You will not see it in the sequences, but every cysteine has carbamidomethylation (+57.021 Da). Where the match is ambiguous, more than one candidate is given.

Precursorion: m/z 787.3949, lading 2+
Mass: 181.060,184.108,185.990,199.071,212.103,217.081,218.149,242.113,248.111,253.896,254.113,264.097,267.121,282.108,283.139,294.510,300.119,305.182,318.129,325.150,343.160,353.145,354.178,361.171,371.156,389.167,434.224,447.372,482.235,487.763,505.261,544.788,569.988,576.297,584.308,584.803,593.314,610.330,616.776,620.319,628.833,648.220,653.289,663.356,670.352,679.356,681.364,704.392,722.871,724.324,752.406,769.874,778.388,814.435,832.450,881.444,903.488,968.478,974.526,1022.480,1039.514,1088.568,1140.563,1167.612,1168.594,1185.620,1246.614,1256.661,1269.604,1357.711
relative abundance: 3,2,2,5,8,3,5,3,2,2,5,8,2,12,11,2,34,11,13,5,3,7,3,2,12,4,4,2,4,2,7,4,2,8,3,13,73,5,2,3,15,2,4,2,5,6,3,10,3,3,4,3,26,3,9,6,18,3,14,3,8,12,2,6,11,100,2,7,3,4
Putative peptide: ESTAPNAAQKAAESAK, near certain
PTMs: none; Matched intensity: 84%; Source protein: ATP synthase-like protein (CTHT_0058350, G0SCT4); Position in protein: 23-38; Observed mass: 1572.775 Da; Peptide ends: one end was not made by the enzyme; Stretches of unproven order: A15-K16
Ions assigned: y12 at 1185.620; y12++ at 593.314; b3-H2O at 300.119; p-H2O++ at 778.388; y9 at 903.488; y13++ at 628.833; y10 at 974.526; y12-NH3++ at 584.803; b3 at 318.129; y11 at 1088.568; b4-H2O at 371.156; y3 at 305.182; y12-NH3 at 1168.594; int(APN) at 283.139; y7 at 704.392; y8 at 832.450; y6 at 576.297; int(PN) at 212.103; y5 at 505.261; y13 at 1256.661; y14++ at 679.356; y12-H2O at 1167.612; y2 at 218.149; b2-H2O at 199.071; int(PNAAQK) at 610.330; y14-H2O++ at 670.352; y11++ at 544.788; y4 at 434.224; b4 at 389.167; y14 at 1357.711; int(PNAAQ) at 482.235; b7-H2O at 653.289; int(APNA) at 354.178; y15++ at 722.871; b2 at 217.081; y8-H2O at 814.435; b13 at 1269.604; y13-NH3++ at 620.319; y12-H2O++ at 584.308; b8-H2O at 724.324; a4 at 361.171; b12 at 1140.563; y10++ at 487.763; int(PN-CO) at 184.108

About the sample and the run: Sample origin: Thermochaetoides thermophila. Proteins were proteolysed with trypsin. MS2 spectra: HCD, acquired on Orbitrap Fusion Lumos.